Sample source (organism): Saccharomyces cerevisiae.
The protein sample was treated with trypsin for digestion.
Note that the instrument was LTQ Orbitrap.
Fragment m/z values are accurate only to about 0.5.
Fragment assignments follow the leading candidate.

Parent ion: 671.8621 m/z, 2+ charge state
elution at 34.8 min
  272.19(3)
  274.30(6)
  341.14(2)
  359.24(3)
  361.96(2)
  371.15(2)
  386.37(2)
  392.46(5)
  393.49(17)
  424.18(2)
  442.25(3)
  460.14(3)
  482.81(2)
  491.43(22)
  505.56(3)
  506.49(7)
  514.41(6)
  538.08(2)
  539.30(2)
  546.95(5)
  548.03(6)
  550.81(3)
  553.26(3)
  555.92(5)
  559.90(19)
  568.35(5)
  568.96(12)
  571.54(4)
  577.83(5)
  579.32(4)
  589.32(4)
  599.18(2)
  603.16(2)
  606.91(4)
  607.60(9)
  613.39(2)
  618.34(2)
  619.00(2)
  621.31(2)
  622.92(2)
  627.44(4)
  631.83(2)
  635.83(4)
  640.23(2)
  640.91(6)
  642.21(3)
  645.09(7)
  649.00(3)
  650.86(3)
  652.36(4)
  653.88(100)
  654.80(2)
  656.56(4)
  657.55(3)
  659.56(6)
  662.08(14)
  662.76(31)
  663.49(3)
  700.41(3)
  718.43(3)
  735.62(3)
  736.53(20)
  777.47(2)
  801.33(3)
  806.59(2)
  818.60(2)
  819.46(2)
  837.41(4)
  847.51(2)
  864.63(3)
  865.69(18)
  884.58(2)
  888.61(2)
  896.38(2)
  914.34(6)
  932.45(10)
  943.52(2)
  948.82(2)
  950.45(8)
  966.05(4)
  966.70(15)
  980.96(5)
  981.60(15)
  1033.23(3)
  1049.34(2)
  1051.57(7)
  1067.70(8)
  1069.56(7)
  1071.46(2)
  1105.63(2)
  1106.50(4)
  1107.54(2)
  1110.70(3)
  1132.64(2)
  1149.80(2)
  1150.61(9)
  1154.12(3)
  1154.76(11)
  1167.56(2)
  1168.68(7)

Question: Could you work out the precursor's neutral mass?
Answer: The value is 1341.710 Da, the product of (m/z − 1.00728) and 2.

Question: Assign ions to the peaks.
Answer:
mz,ion
393.49,y3
506.49,y4
607.60,y5
865.69,y7
966.70,y8
1067.70,y9
1154.76,y10
837.41,b8
950.45,b9
568.96,y10-H2O^2
359.24,b4-H2O
589.32,b6-H2O
718.43,b7-H2O
819.46,b8-H2O
932.45,b9-H2O
736.53,y6 or b7
662.76,precursor-H2O^2

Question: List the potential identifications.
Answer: TSSTTEETILVR[Label:13C(6)]
Estimated probability: 0.99
Not ruled out: none

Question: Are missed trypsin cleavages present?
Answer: The peptide contains none.

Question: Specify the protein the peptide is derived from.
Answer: Ribosomal lysine N-methyltransferase 1 (RKM1, Q08961), residues 571 to 582.

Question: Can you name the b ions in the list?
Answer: b8 and b9.